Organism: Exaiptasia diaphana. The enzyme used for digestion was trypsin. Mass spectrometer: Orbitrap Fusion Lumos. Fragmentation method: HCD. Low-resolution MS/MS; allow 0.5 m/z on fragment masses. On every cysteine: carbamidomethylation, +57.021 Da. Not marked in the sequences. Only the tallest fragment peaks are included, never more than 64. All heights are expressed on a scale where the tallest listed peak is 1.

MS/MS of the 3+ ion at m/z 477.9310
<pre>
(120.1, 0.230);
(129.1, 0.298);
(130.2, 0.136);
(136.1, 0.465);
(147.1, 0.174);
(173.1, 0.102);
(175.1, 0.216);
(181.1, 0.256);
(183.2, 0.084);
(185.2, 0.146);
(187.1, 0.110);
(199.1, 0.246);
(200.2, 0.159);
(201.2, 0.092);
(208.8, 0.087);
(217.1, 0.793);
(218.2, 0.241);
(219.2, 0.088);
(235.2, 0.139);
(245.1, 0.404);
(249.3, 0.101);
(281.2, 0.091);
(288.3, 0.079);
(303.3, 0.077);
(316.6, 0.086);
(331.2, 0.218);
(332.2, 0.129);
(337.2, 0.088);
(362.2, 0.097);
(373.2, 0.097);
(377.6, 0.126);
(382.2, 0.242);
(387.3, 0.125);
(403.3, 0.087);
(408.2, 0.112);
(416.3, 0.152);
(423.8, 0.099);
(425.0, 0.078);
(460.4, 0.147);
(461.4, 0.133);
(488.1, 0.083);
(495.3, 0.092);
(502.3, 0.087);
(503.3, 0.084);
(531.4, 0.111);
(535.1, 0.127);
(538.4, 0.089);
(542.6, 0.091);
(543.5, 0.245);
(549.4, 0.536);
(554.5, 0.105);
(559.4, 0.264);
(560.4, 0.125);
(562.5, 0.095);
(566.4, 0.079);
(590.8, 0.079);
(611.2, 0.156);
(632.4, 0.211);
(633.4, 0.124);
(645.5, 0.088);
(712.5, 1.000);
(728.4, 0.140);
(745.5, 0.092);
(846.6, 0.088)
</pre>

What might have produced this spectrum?
ESLQQTLTDLKR (99%)

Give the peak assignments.
175.1 is y1; 199.1 is b2-18; 217.1 is b2; 303.3 is y2; 373.2 is y6^2; 416.3 is y3; 423.8 is y7^2; 488.1 is y8^2; 531.4 is y4; 632.4 is y5; 745.5 is y6; 846.6 is y7

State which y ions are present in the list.
y1, y2, y3, y4, y5, y6, y7 and y8.

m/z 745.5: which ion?
You are looking at y6 at m/z 745.5, which corresponds to the last 6 residues (LTDLKR), charge 1+.

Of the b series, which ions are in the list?
b2.